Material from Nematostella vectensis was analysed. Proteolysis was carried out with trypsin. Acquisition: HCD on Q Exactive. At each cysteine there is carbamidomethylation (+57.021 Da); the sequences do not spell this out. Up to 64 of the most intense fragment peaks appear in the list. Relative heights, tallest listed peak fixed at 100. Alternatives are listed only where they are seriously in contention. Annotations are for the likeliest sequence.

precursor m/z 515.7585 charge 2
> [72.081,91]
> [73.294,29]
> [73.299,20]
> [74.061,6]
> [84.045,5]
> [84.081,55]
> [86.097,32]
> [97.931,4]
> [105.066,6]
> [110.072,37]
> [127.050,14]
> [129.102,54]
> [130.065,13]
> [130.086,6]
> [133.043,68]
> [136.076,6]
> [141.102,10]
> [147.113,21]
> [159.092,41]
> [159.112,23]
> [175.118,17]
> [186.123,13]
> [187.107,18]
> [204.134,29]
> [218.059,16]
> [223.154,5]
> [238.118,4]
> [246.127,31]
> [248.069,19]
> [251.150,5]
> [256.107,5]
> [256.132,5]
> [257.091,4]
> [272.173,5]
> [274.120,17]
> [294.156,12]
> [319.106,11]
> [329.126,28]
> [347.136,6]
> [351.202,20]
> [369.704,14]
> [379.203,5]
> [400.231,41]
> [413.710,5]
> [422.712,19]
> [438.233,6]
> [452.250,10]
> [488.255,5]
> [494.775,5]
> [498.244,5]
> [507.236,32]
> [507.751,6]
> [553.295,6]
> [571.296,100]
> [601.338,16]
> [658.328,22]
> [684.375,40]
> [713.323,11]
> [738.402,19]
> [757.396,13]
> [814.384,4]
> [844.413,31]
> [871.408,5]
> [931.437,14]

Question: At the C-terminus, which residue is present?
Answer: Arginine, symbol R.

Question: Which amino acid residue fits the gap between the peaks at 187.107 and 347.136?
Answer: Spacing 160.029 -> cysteine (C) with carbamidomethylation, residue mass 160.031.

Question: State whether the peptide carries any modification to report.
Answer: No, none to report.

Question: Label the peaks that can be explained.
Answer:
  175.118 y1
  400.231 y3
  571.296 y5
  684.375 y6
  844.413 y7
  422.712 y7^2
  931.437 y8
  187.107 b2
  347.136 b3
  329.126 b3-18
  159.112 a2
  507.236 parent-17^2
  72.081 imm(V)
  84.045 imm(Q-17)
  86.097 imm(L/I)
  133.043 imm(C(cam))

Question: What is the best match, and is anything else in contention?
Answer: VSCLGNPQR (prob. 0.99)

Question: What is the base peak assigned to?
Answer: Peak m/z 571.296 -> y5: the last 5 residues (GNPQR), charge 1+.

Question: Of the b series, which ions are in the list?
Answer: b2 and b3.